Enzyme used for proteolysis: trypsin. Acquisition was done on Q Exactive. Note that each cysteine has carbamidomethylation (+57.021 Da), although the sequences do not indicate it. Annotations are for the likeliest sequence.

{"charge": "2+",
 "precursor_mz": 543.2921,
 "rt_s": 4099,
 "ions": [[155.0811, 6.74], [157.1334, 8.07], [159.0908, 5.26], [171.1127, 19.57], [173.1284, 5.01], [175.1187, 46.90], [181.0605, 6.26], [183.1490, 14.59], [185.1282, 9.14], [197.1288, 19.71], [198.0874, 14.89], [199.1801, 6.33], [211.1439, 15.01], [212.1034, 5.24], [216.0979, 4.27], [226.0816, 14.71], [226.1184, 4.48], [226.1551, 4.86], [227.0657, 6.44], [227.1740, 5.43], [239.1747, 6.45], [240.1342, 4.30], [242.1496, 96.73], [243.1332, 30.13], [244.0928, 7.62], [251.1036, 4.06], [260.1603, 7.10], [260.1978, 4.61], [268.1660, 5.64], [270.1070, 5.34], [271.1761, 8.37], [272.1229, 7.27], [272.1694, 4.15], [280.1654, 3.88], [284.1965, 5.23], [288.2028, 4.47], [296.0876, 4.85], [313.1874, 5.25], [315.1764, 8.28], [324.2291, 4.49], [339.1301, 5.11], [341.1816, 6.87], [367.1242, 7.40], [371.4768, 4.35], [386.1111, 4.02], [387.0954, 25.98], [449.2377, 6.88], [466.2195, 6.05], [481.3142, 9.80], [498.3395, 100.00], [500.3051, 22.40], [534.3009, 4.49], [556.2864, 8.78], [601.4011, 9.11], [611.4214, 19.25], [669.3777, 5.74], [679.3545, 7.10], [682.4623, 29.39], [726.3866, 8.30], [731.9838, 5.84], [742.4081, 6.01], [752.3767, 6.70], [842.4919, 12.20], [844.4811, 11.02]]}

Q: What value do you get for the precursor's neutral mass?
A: 1084.570 Da [(m/z − 1.00728) × 2].

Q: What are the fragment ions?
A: 175.1187 is y1 +R, 288.2028 is y2 +L, 498.3395 is y4 +PL, 611.4214 is y5 +L, 682.4623 is y6 +A, 842.4919 is y7 +C, 244.0928 is b2 +QD, 271.1761 is y2-NH3, 481.3142 is y4-NH3, 226.0816 is b2-H2O, 227.0657 is b2-NH3, 386.1111 is b3-H2O, 387.0954 is b3-NH3, 216.0979 is a2, 324.2291 is int. LPL

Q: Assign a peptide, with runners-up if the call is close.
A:
  QDCALPLLR (99%)

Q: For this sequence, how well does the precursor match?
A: The mass error is -0.2 ppm, as the calculated m/z is 543.2922.

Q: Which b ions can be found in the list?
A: b2.